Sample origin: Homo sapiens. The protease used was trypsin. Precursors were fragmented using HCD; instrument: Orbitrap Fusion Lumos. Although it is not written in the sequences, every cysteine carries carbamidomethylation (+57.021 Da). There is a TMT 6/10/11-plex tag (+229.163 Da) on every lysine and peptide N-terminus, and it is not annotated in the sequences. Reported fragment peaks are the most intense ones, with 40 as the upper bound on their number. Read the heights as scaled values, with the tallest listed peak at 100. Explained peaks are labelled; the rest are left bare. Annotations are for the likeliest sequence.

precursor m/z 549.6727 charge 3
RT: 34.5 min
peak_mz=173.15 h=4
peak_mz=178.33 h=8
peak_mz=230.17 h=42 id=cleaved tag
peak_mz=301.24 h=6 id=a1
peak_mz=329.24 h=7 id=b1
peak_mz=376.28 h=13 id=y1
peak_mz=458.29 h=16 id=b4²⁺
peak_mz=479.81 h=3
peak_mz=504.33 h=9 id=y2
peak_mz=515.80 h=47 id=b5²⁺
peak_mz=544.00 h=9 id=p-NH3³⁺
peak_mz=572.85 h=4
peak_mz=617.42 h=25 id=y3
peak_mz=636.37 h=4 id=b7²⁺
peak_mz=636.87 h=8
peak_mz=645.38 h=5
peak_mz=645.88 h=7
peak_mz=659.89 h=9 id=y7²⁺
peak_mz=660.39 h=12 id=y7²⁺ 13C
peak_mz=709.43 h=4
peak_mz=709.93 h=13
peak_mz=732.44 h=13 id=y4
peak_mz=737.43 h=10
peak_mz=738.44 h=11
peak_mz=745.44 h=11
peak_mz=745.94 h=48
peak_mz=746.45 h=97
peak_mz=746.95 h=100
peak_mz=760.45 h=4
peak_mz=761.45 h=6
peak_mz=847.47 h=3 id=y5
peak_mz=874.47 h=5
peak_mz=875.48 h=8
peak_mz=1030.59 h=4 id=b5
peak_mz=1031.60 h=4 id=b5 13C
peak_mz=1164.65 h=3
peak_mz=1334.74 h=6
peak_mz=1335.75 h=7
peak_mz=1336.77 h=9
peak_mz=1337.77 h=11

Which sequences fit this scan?
- VNKDDIQK (prob. 0.99)

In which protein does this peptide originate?
Myosin-10 (MYH10, P35580), residues 71 to 78 (not unique: other genes encoding it, 1).